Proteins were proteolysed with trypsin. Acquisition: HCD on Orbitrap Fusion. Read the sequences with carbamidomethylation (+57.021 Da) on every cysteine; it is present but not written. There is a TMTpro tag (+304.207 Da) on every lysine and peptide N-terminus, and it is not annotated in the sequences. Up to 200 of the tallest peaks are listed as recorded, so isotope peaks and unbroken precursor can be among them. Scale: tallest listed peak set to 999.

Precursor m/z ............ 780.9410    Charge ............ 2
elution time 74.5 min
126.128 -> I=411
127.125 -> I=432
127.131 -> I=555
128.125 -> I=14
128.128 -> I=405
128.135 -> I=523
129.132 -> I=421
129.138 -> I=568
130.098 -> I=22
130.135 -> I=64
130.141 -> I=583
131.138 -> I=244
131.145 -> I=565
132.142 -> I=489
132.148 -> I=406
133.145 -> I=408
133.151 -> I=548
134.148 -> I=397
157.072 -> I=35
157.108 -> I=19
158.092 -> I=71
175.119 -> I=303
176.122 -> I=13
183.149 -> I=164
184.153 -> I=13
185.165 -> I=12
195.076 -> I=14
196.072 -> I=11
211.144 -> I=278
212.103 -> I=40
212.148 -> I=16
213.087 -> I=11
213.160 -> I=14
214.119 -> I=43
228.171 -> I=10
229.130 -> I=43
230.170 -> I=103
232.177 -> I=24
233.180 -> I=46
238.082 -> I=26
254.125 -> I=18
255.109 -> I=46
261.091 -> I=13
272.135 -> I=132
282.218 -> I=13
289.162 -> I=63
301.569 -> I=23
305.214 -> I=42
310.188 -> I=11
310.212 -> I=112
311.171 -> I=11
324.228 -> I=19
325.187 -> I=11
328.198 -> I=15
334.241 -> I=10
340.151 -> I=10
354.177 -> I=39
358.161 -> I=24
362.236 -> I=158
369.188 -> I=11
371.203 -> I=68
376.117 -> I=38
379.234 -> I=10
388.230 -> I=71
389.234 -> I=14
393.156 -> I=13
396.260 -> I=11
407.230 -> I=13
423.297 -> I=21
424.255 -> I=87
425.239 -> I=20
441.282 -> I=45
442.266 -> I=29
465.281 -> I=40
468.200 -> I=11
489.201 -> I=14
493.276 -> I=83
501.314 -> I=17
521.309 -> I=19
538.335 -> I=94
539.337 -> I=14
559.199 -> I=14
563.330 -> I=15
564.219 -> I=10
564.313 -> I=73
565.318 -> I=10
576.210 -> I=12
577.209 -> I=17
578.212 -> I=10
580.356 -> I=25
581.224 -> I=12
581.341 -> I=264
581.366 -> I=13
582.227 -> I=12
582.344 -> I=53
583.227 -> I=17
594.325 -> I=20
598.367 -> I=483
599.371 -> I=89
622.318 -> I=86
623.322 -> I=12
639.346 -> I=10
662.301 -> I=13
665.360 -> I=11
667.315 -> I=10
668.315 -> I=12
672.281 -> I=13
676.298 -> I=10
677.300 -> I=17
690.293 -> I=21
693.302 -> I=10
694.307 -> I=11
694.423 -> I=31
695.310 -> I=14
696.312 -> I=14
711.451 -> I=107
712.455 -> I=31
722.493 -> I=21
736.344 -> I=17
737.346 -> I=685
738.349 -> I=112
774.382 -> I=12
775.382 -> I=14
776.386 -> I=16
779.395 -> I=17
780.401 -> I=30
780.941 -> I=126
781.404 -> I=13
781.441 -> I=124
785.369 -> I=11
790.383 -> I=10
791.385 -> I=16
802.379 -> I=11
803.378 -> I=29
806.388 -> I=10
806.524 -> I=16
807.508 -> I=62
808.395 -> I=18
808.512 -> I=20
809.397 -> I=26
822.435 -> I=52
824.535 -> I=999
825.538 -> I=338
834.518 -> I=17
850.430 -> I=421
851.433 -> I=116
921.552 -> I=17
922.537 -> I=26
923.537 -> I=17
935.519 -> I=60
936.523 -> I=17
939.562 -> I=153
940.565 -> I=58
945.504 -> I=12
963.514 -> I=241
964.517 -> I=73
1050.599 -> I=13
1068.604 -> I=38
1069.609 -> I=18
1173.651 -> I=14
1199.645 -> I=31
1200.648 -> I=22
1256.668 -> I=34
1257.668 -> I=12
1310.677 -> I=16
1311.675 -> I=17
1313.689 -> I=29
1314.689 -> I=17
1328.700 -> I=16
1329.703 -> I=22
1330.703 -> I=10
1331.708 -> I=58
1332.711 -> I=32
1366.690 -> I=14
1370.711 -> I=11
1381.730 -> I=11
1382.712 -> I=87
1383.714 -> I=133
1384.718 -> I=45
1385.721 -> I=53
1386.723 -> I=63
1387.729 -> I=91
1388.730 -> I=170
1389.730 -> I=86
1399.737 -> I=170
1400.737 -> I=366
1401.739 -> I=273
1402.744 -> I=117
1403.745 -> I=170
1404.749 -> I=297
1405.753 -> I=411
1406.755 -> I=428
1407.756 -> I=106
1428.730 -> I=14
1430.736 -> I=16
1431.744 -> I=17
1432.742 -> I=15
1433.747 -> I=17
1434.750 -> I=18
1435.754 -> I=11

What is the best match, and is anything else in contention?
1. GMEDLIPLVNR, probability 0.99

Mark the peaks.
175.119: y1 | 289.162: y2 | 388.230: y3 | 501.314: y4 | 598.367: y5 | 711.451: y6 | 824.535: y7 | 939.562: y8 | 1068.604: y9 | 1199.645: y10 | 362.236: b1 | 493.276: b2 | 622.318: b3 | 737.346: b4 | 850.430: b5 | 963.514: b6 | 1173.651: b8 | 157.108: y1-H2O | 158.092: y1-NH3 | 272.135: y2-NH3 | 371.203: y3-NH3 | 581.341: y5-NH3 | 694.423: y6-NH3 | 807.508: y7-NH3 | 921.552: y8-H2O | 922.537: y8-NH3 | 1050.599: y9-H2O | 945.504: b6-H2O | 334.241: a1 | 465.281: a2 | 594.325: a3 | 822.435: a5 | 935.519: a6 | 780.941: prec²⁺ | 183.149: int(IP-CO) | 185.165: int(LV-CO) | 211.144: int(IP) | 213.160: int(LV) | 214.119: int(VN) | 261.091: int(ME) | 310.212: int(PLV) | 324.228: int(LIP) | 340.151: int(EDL-H2O) | 358.161: int(EDL) | 376.117: int(MED) | 423.297: int(IPLV) | 424.255: int(PLVN) | 489.201: int(MEDL) | 305.214: tag ion | 126.128: tag reporter | 127.125: tag reporter | 127.131: tag reporter | 128.125: tag reporter | 128.128: tag reporter | 128.135: tag reporter | 129.132: tag reporter | 129.138: tag reporter | 130.135: tag reporter | 130.141: tag reporter | 131.138: tag reporter | 131.145: tag reporter | 132.142: tag reporter | 132.148: tag reporter | 133.145: tag reporter | 133.151: tag reporter | 134.148: tag reporter | 176.122: y1 isotope | 184.153: int(IP-CO) isotope | 212.148: int(IP) isotope | 389.234: y3 isotope | 582.344: y5-NH3 isotope | 599.371: y5 isotope | 623.322: b3 isotope | 712.455: y6 isotope | 738.349: b4 isotope | 781.441: prec²⁺ isotope | 808.512: y7-NH3 isotope | 825.538: y7 isotope | 851.433: b5 isotope | 923.537: y8-NH3 isotope | 936.523: a6 isotope | 940.565: y8 isotope | 964.517: b6 isotope | 1069.609: y9 isotope | 1200.648: y10 isotope

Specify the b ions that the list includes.
b1, b2, b3, b4, b5, b6 and b8.

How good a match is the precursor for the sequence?
Calculated m/z: 780.9406; error: +0.5 ppm.

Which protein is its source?
Dynamin-1 (Dnm1, P21575), residues 5 to 15.

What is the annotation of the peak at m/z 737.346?
You are looking at b4 at m/z 737.346, which corresponds to the first 4 residues (GMED), charge 1+.